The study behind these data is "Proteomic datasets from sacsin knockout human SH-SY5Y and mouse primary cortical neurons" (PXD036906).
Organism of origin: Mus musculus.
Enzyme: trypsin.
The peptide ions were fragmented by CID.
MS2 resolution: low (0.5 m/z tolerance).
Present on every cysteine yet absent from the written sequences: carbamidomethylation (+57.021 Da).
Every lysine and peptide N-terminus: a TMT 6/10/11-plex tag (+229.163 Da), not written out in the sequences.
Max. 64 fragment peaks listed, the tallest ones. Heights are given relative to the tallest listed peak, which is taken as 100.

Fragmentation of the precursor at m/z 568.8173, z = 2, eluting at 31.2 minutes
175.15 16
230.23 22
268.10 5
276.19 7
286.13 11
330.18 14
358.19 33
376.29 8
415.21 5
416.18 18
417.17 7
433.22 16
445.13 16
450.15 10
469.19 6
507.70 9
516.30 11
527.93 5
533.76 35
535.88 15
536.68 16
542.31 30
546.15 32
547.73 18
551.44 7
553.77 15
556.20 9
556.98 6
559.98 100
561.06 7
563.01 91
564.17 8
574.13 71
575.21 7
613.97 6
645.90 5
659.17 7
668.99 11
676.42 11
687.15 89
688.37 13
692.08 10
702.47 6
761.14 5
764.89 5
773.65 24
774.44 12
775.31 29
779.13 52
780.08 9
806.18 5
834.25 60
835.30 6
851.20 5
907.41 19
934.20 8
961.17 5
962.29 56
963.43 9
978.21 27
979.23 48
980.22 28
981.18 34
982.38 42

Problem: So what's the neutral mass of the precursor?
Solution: 1135.620 Da, i.e. (m/z − 1.00728) × 2.

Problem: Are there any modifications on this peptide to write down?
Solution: No, there is none to report.

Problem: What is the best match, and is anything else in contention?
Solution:
1. QSEIFQR, probability 0.99

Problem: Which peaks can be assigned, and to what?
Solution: y1 175.15, a1 330.18, b1 358.19, b2 445.13, y3 450.15, a3 546.15, b3-H2O 556.20, precursor-H2O 2+ 559.98, y4 563.01, y4 13C 564.17, b3 574.13, b3 13C 575.21, a4 659.17, b4 687.15, y5 692.08, y6-H2O 761.14, y6 779.13, y6 13C 780.08, a5 806.18, b5 834.25, b5 13C 835.30, b6 962.29, b6 13C 963.43

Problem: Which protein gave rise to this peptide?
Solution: 1-phosphatidylinositol 4,5-bisphosphate phosphodiesterase eta-2 (Plch2, A2AP18), residues 178 to 184.